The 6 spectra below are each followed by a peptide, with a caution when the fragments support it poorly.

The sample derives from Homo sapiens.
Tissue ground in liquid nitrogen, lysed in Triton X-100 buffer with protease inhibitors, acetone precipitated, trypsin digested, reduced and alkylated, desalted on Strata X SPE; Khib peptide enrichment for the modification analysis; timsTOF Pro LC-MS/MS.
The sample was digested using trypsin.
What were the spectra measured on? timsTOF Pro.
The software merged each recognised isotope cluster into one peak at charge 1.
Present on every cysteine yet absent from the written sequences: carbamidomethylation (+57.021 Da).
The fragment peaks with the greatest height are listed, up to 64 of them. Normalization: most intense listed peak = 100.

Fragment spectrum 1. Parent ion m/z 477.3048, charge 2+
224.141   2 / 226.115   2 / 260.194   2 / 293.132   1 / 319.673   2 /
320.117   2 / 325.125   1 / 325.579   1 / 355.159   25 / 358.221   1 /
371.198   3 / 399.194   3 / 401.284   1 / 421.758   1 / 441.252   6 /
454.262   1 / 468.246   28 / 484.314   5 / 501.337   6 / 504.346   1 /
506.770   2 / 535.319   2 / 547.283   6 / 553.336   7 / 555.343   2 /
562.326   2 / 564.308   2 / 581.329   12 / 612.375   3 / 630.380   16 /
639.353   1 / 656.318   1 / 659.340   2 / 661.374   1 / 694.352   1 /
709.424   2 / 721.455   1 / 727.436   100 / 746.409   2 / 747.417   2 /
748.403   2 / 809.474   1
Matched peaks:
260.19	y2
501.34	y4
630.38	y5
727.44	y6
581.33	b5
484.31	y4-17
612.38	y5-18
709.42	y6-18
564.31	b5-17
553.34	a5
355.16	int(PEQ)
468.25	int(LPEQ)
ID: LLPEQLIK
Confidence: 85%
Next best: LLPEQIIK (prob. 5%)
I/L variants: identical fragment masses.
Modifications: none
Calculated mass: 952.5957 Da
Error: -0.7 ppm
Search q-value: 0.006
Order taken from the database: I7-K8

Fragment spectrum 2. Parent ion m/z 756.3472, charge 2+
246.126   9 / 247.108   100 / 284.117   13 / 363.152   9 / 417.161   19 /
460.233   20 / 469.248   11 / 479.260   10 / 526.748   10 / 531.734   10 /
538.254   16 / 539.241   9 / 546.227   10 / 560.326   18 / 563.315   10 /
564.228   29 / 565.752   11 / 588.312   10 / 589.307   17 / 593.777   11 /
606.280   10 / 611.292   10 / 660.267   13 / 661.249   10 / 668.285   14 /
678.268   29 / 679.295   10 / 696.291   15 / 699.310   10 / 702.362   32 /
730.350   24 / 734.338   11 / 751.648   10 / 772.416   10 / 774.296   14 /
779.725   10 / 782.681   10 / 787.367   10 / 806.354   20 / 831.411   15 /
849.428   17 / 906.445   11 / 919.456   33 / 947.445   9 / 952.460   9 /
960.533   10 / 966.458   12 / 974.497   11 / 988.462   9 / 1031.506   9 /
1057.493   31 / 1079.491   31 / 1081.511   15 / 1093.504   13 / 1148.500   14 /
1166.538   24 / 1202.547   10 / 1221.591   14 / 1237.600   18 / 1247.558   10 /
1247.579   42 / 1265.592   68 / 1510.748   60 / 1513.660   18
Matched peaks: -
ID: unidentified

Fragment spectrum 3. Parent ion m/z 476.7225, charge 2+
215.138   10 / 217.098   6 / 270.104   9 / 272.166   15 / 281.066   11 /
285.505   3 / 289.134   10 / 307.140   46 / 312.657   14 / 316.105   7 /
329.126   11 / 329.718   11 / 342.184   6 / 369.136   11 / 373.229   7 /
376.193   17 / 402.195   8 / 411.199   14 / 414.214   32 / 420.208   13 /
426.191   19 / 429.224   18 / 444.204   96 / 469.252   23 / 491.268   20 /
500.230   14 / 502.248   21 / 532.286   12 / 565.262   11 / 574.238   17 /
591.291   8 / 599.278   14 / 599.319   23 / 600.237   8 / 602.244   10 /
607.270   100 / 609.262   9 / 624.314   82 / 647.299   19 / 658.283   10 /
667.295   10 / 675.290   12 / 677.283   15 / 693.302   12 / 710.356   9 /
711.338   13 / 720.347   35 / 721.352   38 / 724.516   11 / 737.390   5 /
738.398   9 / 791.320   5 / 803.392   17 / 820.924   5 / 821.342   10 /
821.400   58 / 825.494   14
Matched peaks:
307.14	y2
444.20	y3
607.27	y4
720.35	y5
821.40	y6
411.20	y6^2
289.13	y2-18
426.19	y3-18
803.39	y6-18
402.20	y6-18^2
414.21	int(LYH)
ID: MTLYHCK
Confidence: 90%
Modifications: only the fixed ones
Calculated mass: 951.4306 Da
Error: -0.2 ppm
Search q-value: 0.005
Order taken from the database: C6-K7

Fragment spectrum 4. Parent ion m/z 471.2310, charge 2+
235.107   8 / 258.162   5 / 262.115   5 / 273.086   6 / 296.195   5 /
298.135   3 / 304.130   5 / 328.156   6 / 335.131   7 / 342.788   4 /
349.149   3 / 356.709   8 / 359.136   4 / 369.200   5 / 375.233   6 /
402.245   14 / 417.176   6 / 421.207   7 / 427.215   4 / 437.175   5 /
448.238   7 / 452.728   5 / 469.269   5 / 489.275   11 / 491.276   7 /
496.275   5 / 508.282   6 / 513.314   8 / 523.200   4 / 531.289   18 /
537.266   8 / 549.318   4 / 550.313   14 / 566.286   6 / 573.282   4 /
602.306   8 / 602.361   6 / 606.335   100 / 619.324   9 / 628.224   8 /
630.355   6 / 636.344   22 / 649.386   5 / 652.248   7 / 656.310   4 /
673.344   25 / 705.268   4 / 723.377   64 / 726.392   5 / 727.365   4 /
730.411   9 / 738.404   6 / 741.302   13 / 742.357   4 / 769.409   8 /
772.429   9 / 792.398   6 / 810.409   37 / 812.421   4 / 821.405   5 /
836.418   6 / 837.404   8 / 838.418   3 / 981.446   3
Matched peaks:
375.23	y3
489.28	y4
636.34	y5
723.38	y6
810.41	y7
619.32	y5-17
792.40	y7-18
349.15	int(SFN)
ID: MSSFNLSR
Confidence: 90%
Modifications: none
Calculated mass: 940.4437 Da
Error: +4.0 ppm
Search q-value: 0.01
Order taken from the database: L6-R8

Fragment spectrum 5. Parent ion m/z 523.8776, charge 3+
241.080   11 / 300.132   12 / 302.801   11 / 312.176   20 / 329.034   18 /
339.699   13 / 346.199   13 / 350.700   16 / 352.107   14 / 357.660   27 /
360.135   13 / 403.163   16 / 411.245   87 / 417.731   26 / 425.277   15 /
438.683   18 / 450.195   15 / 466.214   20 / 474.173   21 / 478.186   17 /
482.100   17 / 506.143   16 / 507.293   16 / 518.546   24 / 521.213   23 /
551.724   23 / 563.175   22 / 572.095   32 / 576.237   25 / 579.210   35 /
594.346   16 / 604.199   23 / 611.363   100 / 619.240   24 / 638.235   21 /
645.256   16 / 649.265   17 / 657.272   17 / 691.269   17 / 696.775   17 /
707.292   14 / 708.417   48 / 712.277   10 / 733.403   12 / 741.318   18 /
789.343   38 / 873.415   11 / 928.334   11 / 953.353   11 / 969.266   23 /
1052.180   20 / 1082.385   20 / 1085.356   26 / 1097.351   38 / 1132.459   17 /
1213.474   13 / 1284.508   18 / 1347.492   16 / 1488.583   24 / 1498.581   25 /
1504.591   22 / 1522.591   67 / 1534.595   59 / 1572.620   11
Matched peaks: -
ID: no reliable match

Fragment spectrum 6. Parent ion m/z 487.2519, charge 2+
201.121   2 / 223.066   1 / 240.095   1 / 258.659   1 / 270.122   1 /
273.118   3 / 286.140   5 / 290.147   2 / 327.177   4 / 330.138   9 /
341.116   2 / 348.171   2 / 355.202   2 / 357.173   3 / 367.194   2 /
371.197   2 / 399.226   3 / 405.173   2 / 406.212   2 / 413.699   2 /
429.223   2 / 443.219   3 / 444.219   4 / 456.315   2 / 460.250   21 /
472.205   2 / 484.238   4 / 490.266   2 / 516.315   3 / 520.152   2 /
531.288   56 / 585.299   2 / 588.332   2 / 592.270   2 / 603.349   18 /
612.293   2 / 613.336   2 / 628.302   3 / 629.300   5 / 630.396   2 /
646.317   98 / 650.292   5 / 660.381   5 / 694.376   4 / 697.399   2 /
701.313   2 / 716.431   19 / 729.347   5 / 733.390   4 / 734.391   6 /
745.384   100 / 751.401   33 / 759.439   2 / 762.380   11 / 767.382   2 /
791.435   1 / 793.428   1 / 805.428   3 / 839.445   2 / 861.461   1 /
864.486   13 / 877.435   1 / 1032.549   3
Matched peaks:
290.15	y2
460.25	y4
531.29	y5
646.32	y6
745.38	y7
443.22	b4
273.12	y2-17
330.14	y3-17
628.30	y6-18
201.12	a2
286.14	int(VDA)
399.23	int(IVDA)
ID: DIVDALGDR
Confidence: 90%
Modifications: none
Calculated mass: 972.4876 Da
Error: +1.7 ppm
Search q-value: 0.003
Order taken from the database: D1-I2, L6-G7, D8-R9